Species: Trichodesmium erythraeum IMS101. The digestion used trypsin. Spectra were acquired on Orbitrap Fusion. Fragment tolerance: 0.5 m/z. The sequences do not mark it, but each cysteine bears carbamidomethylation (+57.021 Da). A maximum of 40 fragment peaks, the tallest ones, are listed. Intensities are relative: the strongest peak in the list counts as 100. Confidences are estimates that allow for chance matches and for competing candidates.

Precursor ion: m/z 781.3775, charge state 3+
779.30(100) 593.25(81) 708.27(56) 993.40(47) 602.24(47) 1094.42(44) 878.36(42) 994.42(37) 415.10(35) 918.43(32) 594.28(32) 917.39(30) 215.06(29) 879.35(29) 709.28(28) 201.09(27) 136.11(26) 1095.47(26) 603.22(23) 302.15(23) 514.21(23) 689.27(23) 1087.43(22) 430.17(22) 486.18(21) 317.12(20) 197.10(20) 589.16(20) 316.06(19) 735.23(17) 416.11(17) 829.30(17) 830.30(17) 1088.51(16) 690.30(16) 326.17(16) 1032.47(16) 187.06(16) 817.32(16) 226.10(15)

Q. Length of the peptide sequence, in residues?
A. Its length is 22 residues.

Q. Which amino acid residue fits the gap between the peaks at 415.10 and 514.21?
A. Delta = 99.11; match: valine (V) (residue mass 99.07).

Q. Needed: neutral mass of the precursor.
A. 2341.111 Da, obtained as 3 × (m/z − 1.00728).

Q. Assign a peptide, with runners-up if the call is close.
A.
1. LTEAVAEDFSNATDVADYLAAR (confidence 0.99)

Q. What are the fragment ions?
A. 136.11 (immonium Y), 187.06 (a2+), 197.10 (b2-H2O+), 215.06 (b2+), 316.06 (a3+), 317.12 (y3+), 326.17 (b3-H2O+), 415.10 (b4+), 430.17 (y4+), 486.18 (a5+), 514.21 (b5+), 589.16 (b11++), 593.25 (y5+), 594.28 (y5+ M+1), 708.27 (y6+), 709.28 (y6+ M+1), 779.30 (y7+), 829.30 (b8+), 878.36 (y8+), 993.40 (y9+), 994.42 (y9+ M+1), 1094.42 (y10+), 1095.47 (y10+ M+1)